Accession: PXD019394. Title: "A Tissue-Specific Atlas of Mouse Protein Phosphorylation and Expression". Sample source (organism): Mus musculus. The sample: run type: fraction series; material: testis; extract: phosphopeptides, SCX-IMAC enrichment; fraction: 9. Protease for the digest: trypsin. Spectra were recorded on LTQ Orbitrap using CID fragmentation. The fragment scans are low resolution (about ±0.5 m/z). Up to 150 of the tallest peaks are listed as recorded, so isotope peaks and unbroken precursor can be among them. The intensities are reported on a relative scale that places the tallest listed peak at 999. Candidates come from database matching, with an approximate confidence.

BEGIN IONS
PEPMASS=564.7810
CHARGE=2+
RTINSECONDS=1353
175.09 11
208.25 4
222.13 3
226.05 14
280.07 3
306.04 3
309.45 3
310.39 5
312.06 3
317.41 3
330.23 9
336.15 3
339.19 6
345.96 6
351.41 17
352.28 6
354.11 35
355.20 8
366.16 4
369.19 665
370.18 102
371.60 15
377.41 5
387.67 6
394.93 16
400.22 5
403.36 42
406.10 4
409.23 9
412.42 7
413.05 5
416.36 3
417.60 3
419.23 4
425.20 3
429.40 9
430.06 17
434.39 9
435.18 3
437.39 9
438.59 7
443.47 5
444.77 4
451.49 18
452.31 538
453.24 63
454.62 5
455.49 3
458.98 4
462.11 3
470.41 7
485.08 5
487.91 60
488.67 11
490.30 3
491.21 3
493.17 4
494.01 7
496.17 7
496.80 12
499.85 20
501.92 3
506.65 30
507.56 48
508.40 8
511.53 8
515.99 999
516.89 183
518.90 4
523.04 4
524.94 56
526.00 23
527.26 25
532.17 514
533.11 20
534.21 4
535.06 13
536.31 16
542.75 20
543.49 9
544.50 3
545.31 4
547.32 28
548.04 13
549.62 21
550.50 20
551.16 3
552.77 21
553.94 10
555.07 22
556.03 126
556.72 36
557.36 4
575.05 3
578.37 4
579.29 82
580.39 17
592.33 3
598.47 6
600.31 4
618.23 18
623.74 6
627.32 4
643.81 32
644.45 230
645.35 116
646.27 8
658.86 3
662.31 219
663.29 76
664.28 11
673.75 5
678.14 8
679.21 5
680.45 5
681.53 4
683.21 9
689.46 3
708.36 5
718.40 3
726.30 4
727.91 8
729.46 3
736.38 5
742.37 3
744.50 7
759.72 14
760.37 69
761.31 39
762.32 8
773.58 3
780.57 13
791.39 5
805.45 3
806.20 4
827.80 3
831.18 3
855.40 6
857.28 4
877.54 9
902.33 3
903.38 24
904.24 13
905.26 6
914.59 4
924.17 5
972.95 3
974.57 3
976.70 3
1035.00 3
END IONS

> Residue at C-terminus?
Arginine, symbol R.

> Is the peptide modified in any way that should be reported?
Yes, it carries phosphorylation on T7.

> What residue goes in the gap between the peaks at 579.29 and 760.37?
The gap amounts to 181.08; the matching residue is threonine (T) with phosphorylation at residue mass 181.01.

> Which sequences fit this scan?
- GPAPQKT[+79.9663]PPR (almost certain, 99%)

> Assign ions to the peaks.
y3 369.19
y3 isotope 370.18
y7-H3PO4++ 403.36
y4-H3PO4 or y7++ 452.31
parent-H3PO4++ 515.99
y9-H2O++ 527.26
y4-H2O 532.17
parent-H2O++ 556.03
b6 579.29
b7-H3PO4 662.31
b7-H3PO4 isotope 663.29
b7 760.37
b7 isotope 761.31
y7 903.38
y7 isotope 904.24

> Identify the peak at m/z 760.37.
Ion b7 is the peak at m/z 760.37: the first 7 residues (GPAPQKT), charge 1+.

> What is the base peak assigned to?
The signal at m/z 515.99 corresponds to parent-H3PO4++, namely the whole peptide after loss of phosphoric acid.

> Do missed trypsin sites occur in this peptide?
1, after K6.